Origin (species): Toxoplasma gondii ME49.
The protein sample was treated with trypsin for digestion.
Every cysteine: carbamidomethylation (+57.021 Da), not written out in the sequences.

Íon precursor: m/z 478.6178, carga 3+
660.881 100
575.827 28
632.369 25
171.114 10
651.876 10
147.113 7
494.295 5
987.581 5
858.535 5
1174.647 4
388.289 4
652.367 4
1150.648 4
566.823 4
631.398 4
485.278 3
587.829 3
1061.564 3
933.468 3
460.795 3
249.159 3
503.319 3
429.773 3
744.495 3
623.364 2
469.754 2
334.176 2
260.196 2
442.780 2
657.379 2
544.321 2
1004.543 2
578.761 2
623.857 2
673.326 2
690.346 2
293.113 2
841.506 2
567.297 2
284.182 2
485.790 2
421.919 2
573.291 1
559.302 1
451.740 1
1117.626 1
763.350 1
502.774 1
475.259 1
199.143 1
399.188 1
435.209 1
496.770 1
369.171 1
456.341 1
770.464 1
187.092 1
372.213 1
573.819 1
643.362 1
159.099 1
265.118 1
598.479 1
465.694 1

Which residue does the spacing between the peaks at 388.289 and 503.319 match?
It works out to 115.030, which fits aspartate (D) (residue mass 115.027).

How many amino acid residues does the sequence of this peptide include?
A total of 12 residues.

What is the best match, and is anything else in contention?
IGLYENLKDKIK
Certainty: 99%
Competing matches: -

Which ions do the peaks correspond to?
147.113 = y(1), 171.114 = b(2), 260.196 = y(2), 265.118 = int YE-CO, 293.113 = int YE, 334.176 = int GLY, 388.289 = y(3), 429.773 = y(7)++, 494.295 = y(8)++, 503.319 = y(4), 566.823 = y(9)-H2O++, 575.827 = y(9)++, 587.829 = b(10)++, 623.364 = y(10)-H2O++, 623.857 = y(10)-NH3++, 632.369 = y(10)++, 651.876 = y(11)-H2O++, 652.367 = y(11)-NH3++, 660.881 = y(11)++, 673.326 = b(6)-NH3, 690.346 = b(6), 744.495 = y(6), 841.506 = y(7)-NH3, 858.535 = y(7), 987.581 = y(8), 1150.648 = y(9), 1174.647 = b(10)

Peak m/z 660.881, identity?
m/z: 660.881 | Ion: y(11)++ | Description: the last 11 residues (GLYENLKDKIK), charge 2+